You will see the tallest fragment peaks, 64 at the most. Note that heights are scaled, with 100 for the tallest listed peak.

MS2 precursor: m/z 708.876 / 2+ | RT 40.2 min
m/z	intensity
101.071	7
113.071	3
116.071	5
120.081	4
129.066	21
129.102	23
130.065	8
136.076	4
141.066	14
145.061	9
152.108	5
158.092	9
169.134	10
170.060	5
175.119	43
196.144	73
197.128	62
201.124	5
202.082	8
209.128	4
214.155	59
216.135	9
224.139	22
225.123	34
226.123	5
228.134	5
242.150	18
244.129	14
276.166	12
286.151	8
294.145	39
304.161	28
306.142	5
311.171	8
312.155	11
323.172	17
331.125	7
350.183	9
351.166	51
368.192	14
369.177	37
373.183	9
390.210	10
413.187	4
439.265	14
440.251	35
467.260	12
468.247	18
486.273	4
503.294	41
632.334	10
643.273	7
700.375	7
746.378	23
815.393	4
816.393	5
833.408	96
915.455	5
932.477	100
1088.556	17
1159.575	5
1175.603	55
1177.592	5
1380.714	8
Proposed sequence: QLSGVVSNEINTR - high, 99%
Molecular formula: C58H101N19O22
Theoretical neutral mass: 1415.7369 Da
Intensity explained: 59%
Bonds covered: 10 of 12
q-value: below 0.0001
From protein: Methyl-accepting chemotaxis (MCP) signaling domain protein (BG04_5905, A0A0B6AYH7)
Position in protein: 81-93
Taxon: Priestia megaterium
Neutral mass: 1415.737 Da
Stretches of unproven order: Q1-L2, G4-V5
Interpreted peaks:
- a1, 101.071
- internal SG, 145.061
- y1-NH3, 158.092
- y1, 175.119
- internal LS, 201.124
- internal SN, 202.082
- a2, 214.155
- b2-H2O, 224.139
- b2-NH3, 225.123
- internal IN, 228.134
- b2, 242.150
- internal SGV, 244.129
- y2, 276.166
- b3-H2O, 311.171
- b3-NH3, 312.155
- internal SNE, 331.125
- b4-H2O, 368.192
- b4-NH3, 369.177
- y3-NH3, 373.183
- y3, 390.210
- b5-H2O, 467.260
- b5-NH3, 468.247
- y4-NH3, 486.273
- y4, 503.294
- y5, 632.334
- y6, 746.378
- y7-H2O, 815.393
- y7-NH3, 816.393
- y7, 833.408
- y8-NH3, 915.455
- y8, 932.477
- y10, 1088.556
- y11, 1175.603

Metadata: This one is from Priestia megaterium NBRC 15308 = ATCC 14581. Sample conditions: strain: NBRC 15308 (ATCC 14581). Digestion of the proteins employed trypsin. The instrument was Q Exactive.